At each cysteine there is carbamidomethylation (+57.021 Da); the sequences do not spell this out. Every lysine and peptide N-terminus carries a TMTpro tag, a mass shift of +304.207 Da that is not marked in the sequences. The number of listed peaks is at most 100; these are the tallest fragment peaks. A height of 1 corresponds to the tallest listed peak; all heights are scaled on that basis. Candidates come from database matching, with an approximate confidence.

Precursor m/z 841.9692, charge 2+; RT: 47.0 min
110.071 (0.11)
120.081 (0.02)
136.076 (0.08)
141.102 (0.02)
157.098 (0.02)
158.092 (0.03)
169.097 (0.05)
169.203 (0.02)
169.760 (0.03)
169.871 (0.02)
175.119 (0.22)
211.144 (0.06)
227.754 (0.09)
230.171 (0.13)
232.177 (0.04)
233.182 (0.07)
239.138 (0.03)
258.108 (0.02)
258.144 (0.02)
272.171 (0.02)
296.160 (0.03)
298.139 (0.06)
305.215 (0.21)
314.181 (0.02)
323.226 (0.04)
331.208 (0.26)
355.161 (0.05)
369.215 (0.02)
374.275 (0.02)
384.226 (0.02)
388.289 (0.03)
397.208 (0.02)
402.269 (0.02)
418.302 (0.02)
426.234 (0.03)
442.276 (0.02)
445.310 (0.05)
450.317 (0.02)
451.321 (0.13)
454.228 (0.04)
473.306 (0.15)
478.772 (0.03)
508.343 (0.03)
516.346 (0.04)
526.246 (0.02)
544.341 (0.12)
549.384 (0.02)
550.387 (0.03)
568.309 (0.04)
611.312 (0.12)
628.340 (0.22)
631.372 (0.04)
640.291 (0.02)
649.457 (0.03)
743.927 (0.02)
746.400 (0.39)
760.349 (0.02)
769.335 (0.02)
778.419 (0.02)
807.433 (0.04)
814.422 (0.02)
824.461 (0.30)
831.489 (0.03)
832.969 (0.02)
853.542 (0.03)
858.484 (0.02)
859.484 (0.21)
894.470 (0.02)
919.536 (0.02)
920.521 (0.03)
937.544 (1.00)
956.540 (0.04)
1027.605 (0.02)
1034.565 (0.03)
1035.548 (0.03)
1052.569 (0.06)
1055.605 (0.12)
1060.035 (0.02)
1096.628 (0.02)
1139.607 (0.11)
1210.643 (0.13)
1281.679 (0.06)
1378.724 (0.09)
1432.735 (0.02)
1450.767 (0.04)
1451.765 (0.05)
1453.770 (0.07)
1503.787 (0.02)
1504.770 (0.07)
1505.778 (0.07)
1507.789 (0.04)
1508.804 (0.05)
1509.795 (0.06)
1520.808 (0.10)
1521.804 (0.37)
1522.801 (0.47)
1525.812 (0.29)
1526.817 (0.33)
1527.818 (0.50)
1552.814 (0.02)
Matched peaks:
175.119,y1 +R
331.208,y3 +GV
628.340,y6 +PAE
824.461,y8 +PV
937.544,y9 +L
1052.569,y10 +D
1139.607,y11 +S
1210.643,y12 +A
1281.679,y13 +A
402.269,b1 +P
473.306,b2 +A
544.341,b3 +A
631.372,b4 +S
746.400,b5 +D
859.484,b6 +L
956.540,b7 +P
1055.605,b8 +V
158.092,y1-NH3
314.181,y3-NH3
611.312,y6-NH3
807.433,y8-NH3
919.536,y9-H2O
920.521,y9-NH3
1034.565,y10-H2O
1035.548,y10-NH3
374.275,a1
445.310,a2
516.346,a3
831.489,a6
1027.605,a8
832.969,parent-H2O^2
141.102,int(PA-CO)
157.098,int(GV)
169.097,int(PA)
211.144,int(LP)
258.108,int(AEG)
298.139,int(PAE)
355.161,int(PAEG)
397.208,int(VPAE)
454.228,int(PAEGV)
305.215,whole tag
Assignment: PAASDLPVPAEGVR 0.90
Mods: only the fixed ones
Monoisotopic mass: 1681.9324 Da
Precursor error: -5.1 ppm
Cleavages seen: 10 of 13
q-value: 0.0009
Protein's organism: Homo sapiens
Residues the ladder does not order: P9-E11, G12-V13

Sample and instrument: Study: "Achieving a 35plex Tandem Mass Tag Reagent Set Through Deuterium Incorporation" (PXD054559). The sample derives from Homo sapiens. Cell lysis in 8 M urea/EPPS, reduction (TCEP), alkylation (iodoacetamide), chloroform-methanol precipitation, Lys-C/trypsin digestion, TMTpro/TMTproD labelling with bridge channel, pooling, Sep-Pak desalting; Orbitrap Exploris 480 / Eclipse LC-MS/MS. Sample conditions: material: cells. Enzyme: trypsin. The fragments were produced by HCD.